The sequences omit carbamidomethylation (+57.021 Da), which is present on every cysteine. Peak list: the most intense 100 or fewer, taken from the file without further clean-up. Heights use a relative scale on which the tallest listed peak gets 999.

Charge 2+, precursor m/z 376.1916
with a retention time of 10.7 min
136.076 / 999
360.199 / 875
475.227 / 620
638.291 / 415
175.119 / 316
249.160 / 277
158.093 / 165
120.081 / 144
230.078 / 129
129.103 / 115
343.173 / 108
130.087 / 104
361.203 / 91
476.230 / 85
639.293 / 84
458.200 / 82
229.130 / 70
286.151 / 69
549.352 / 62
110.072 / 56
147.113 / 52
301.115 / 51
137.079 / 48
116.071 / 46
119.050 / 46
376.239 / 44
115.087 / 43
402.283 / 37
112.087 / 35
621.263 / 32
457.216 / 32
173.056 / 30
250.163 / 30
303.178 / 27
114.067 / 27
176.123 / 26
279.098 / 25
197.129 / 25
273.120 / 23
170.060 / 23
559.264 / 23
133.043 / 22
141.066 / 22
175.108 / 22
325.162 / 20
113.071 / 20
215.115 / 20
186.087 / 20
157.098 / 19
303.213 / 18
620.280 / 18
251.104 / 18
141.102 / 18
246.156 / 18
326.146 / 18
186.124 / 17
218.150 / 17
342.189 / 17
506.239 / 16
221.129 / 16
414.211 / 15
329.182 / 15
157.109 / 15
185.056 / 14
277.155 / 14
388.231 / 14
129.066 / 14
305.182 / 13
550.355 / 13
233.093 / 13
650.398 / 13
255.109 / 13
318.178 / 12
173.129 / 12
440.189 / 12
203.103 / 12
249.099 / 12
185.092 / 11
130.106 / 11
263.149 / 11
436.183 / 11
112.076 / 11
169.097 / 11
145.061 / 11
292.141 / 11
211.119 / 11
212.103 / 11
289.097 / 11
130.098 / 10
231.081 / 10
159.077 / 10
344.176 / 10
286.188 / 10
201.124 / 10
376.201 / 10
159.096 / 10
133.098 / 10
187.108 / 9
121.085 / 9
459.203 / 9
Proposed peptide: IYDGGAR (99%)
Modifications: none | Elemental formula: C32H50N10O11 | Calculated monoisotopic mass: 750.3661 Da | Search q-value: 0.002 | Observed mass: 750.369 Da | Residues the ladder does not order: none
Explained peaks: 175.119 y1 +R | 246.156 y2 +A | 303.178 y3 +G | 360.199 y4 +G | 475.227 y5 +D | 638.291 y6 +Y | 277.155 b2 +IY | 157.109 y1-H2O | 158.093 y1-NH3 | 229.130 y2-NH3 | 286.151 y3-NH3 | 342.189 y4-H2O | 343.173 y4-NH3 | 457.216 y5-H2O | 458.200 y5-NH3 | 620.280 y6-H2O | 621.263 y6-NH3 | 249.160 a2 | 129.066 int GA | 145.061 int DG-CO | 173.056 int DG | 186.087 int GGA | 230.078 int DGG | 251.104 int YD-CO | 279.098 int YD | 301.115 int DGGA | 112.087 Imm-R-NH3 | 136.076 Imm-Y | 137.079 Imm-Y isotope | 159.096 y1-NH3 isotope | 176.123 y1 isotope | 231.081 int DGG isotope | 250.163 a2 isotope | 344.176 y4-NH3 isotope | 361.203 y4 isotope | 459.203 y5-NH3 isotope | 476.230 y5 isotope | 639.293 y6 isotope

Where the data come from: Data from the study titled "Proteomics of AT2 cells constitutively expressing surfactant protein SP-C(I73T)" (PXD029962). Sample: Mus musculus. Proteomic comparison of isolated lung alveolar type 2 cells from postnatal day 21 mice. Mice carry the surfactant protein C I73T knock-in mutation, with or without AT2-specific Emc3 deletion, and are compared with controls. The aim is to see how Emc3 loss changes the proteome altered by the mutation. Recorded for this sample: strain: C57BL/6J; material: isolated lung alveolar type 2 cells; genotype: Sftpc I73T knock-in with Emc3 deletion in AT2 cells (I73T/CreERT;Emc3 flox/flox). Digest: trypsin. Recorded with HCD fragmentation (instrument: Q Exactive HF).